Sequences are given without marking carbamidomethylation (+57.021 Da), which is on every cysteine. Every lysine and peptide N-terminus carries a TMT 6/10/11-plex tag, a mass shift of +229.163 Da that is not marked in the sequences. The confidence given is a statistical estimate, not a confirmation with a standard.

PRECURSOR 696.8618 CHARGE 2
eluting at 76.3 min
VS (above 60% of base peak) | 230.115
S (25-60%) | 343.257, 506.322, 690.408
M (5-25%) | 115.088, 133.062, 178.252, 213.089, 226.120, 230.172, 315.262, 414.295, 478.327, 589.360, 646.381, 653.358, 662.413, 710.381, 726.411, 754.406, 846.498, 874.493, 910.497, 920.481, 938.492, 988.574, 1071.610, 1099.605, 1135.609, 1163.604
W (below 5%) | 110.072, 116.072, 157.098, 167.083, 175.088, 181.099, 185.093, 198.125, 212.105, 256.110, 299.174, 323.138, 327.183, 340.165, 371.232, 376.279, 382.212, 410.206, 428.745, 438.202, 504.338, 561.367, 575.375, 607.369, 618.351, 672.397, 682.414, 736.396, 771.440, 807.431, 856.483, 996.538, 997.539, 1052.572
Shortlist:
- LYM[+15.9949]TPSPQPN (0.99)
Theoretical neutral mass: 1391.6958 Da
Precursor error: +9.5 ppm
Matched intensity: 77%
Cleavages seen: 7 of 9
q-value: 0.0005
Protein match: Protease HtpX homolog (htpX, B8G2E4)
Location: 91-100
Neutral mass: 1391.709 Da
Specificity: one end was not made by the enzyme
Order taken from the database: P5-S6, P7-Q8
Identified fragments:
y1 133.062
internal-PS-CO 157.098
internal-PS-H2O 167.083
internal-PS 185.093
internal-PQ-CO 198.125
y2-H2O 212.105
y2-NH3 213.089
internal-PQ 226.120
y2 230.115
intact tag 230.172
a1 315.262
y3-H2O 340.165
b1 343.257
internal-PSPQ 410.206
y4-NH3 438.202
a2 478.327
b2 506.322
b3-CH4SO 589.360
b3 653.358
b4-CH4SO 690.408
a4 726.411
b4-H2O 736.396
b4 754.406
b6-CH4SO 874.493
a6 910.497
b6-H2O 920.481
b6 938.492
b8-CH4SO 1099.605
a8 1135.609
b8 1163.604

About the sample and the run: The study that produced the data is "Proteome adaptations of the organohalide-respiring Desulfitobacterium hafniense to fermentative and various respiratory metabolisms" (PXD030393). The biological source of the sample is Desulfitobacterium hafniense DCB-2. Recorded for this sample: strain: DCB-2; material: cells; extract: OFF-Gel peptide fraction; fraction: 04. Digested with trypsin. MS/MS on Orbitrap Fusion Lumos, fragmentation by HCD.